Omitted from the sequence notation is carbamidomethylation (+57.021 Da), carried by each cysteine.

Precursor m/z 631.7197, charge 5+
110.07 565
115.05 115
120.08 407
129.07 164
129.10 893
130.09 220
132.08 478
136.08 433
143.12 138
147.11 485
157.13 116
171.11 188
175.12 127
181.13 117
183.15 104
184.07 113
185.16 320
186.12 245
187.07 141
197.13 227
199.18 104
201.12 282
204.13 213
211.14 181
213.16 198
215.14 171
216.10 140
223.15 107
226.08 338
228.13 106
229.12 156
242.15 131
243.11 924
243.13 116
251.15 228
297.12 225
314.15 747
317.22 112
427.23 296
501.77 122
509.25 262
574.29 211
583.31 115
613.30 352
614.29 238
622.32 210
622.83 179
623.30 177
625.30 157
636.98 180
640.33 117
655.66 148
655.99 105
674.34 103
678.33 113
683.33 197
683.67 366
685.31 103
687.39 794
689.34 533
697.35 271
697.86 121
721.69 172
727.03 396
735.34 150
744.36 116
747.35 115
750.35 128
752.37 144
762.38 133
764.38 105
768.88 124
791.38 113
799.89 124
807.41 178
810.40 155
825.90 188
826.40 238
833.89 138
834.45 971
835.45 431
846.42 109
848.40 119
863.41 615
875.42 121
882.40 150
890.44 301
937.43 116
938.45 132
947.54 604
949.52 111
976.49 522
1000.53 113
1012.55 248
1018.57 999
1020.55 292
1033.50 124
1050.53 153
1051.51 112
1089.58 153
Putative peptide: [Gln->pyro-Glu]-QLFHPEQLITGKEDAANNYARGHYTIGK (confidence 0.99)
Calculated monoisotopic mass: 3153.5632 Da | Matched intensity: 37% | Bonds covered: 16 of 27 | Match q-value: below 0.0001 | Precursor neutral mass: 3153.562 Da | Order not shown by the fragments: Q1-H4, P5-E6, G11-K12, A20-T25
Marked peaks: 110.07 H immonium | 120.08 F immonium | 129.10 y1-H2O+ | 130.09 y1-NH3+ | 136.08 Y immonium | 147.11 y1+ | 186.12 y2-H2O+ | 197.13 a2+ | 201.12 y4-NH3++ | 204.13 y2+ | 317.22 y3+ | 501.77 y9++ | 509.25 b4+ | 574.29 y10-H2O++ | 583.31 y10++ | 640.33 y11++ | 655.66 y18+++ | 689.34 y19+++ | 697.35 y12++ | 727.03 y20+++ | 735.34 b6+ | 744.36 b13-NH3++ | 807.41 y22+++ | 810.40 b14++ | 825.90 y15++ | 826.40 y15++ isotope | 863.41 b7+ | 890.44 y16++ | 938.45 b17++ | 976.49 b8+ | 1033.50 y19++ | 1089.58 b9+

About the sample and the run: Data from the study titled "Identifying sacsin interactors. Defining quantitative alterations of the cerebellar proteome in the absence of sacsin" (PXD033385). The study's record names Homo sapiens and Mus musculus. Sample conditions: strain: C57BL/6; material: cerebellum; genotype: wild type; extract: whole tissue lysate (8 M urea); method: Orbitrap Exploris 480. Protein cleavage by trypsin. The spectra were recorded with HCD fragmentation.